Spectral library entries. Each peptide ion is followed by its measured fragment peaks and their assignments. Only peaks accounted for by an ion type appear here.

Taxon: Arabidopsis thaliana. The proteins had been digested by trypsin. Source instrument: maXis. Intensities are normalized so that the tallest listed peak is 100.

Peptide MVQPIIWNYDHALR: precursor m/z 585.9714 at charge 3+
324.2271: 17 = int(PII)
496.2986: 57 = y4
594.2997: 23 = y9(2+)
611.3289: 20 = y5
699.3710: 24 = y11(2+)
754.3957: 29 = y12-H2O(2+)
774.3846: 39 = y6
888.4335: 61 = y7
1074.5106: 100 = y8
1187.5925: 15 = y9
Probability: 0.99

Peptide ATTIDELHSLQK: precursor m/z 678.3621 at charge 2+
256.1281: 46 = b3-H2O
330.1685: 16 = int(TID)
475.2865: 28 = y4
485.2514: 13 = y8(2+)
495.2225: 12 = int(DELH)
612.3466: 44 = y5
725.4289: 28 = y6
854.4729: 32 = y7
969.4985: 100 = y8
1082.5846: 21 = y9
1183.6317: 29 = y10
Probability: 0.99

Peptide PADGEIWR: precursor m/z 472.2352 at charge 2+
344.1727: 74 = y2-NH3
361.1980: 15 = y2
415.1865: 21 = int(DGEI)
474.2869: 22 = y3
660.3426: 100 = y5
758.3420: 16 = y6-NH3
775.3764: 52 = y6
846.4158: 55 = y7
Probability: 0.99

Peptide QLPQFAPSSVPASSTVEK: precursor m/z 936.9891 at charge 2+
226.1187: 6 = int(PQ)
339.2025: 2 = b3
373.1859: 13 = int(PQF)
444.2241: 26 = int(PQFA)
450.2334: 7 = b4-NH3
467.2594: 2 = b4
594.8088: 2 = y12(2+)
597.3033: 18 = b5-NH3
614.3320: 7 = b5
650.3339: 3 = y6
667.3564: 3 = b6-H2O
668.3404: 17 = b6-NH3
685.3669: 29 = b6
807.4097: 3 = y16-H2O(2+)
816.4177: 100 = y16(2+)
818.4251: 32 = y8
872.9610: 3 = y17(2+)
917.4948: 4 = y9
927.9823: 38 = precursor-H2O(2+)
956.4814: 2 = b9
1004.5167: 2 = y10
1037.5389: 2 = b10-H2O
1055.5499: 5 = b10
1091.5585: 2 = y11
1188.6102: 87 = y12
1259.6490: 20 = y13
1406.7213: 9 = y14
1631.8280: 12 = y16
Probability: 0.99